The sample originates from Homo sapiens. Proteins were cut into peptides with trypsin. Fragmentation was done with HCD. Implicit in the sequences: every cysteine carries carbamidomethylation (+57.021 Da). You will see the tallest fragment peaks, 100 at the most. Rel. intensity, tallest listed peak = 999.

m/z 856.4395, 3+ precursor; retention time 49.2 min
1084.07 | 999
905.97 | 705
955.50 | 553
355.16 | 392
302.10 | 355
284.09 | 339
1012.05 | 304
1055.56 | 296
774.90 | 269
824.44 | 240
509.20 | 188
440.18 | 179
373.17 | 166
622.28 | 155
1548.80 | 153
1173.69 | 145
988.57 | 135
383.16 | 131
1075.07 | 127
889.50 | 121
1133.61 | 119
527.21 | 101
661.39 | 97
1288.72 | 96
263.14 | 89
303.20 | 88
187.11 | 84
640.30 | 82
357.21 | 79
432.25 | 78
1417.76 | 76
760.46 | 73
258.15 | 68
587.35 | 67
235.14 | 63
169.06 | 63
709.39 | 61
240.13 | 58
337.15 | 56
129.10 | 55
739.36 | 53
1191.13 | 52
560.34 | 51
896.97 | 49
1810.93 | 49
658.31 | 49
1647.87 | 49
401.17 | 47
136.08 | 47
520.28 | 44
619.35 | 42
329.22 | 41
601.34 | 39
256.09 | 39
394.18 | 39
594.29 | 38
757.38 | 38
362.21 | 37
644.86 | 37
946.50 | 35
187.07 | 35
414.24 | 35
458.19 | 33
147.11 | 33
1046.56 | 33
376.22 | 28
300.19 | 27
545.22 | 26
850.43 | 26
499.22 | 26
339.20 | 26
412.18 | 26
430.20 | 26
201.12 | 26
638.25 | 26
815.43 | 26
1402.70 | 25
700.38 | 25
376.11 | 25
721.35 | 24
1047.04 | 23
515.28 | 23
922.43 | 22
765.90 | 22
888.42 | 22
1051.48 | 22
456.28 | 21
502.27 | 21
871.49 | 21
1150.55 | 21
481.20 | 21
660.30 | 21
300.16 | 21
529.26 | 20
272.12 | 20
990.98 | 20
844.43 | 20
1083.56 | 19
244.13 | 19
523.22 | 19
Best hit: EGDVGSLVYVMEDGKVEVTKEGVK - 0.99
Precursor error: +5.1 ppm
Bonds covered: 20 of 23
Protein match: cGMP-dependent protein kinase 1 (PRKG1, Q13976)
Location: 133-156
Observed mass: 2566.297 Da
Stretches of unproven order: E1-G2, G14-K15, G22-V23
Ions assigned:
y1 147.11
y3 303.20
y4 432.25
y5 560.34
y6 661.39
y7 760.46
y8 889.50
y9 988.57
y11 1173.69
y11++ 587.35
y12 1288.72
y12++ 644.86
y13 1417.76
y13++ 709.39
y14 1548.80
y14++ 774.90
y15 1647.87
y15++ 824.44
y16 1810.93
y16++ 905.97
y17++ 955.50
y18++ 1012.05
y19++ 1055.56
y20++ 1084.07
y21++ 1133.61
y22++ 1191.13
b2 187.07
b3 302.10
b4 401.17
b5 458.19
b6 545.22
b7 658.31
b8 757.38
b11 1150.55
y1-H2O 129.10
y4-H2O 414.24
y8-H2O 871.49
y13-H2O++ 700.38
y14-H2O++ 765.90
y15-H2O++ 815.43
y16-H2O++ 896.97
y17-H2O++ 946.50
y19-H2O++ 1046.56
y19-NH3++ 1047.04
y20-H2O++ 1075.07
b2-H2O 169.06
b3-H2O 284.09
b4-H2O 383.16
b5-H2O 440.18
b6-H2O 527.21
b7-H2O 640.30
b8-H2O 739.36
a4 373.17
a5 430.20
prec-H2O+++ 850.43
internal SL 201.12
internal VY-CO 235.14
internal KE-H2O 240.13
internal VGS 244.13
internal KE 258.15
internal VY 263.14
internal GDV 272.12
internal SLV 300.19
internal VTK 329.22
internal KVE-H2O 339.20
internal KVE 357.21
internal VYV 362.21
internal LVY 376.22
internal KVEV 456.28
internal YVME 523.22
imm(Y) 136.08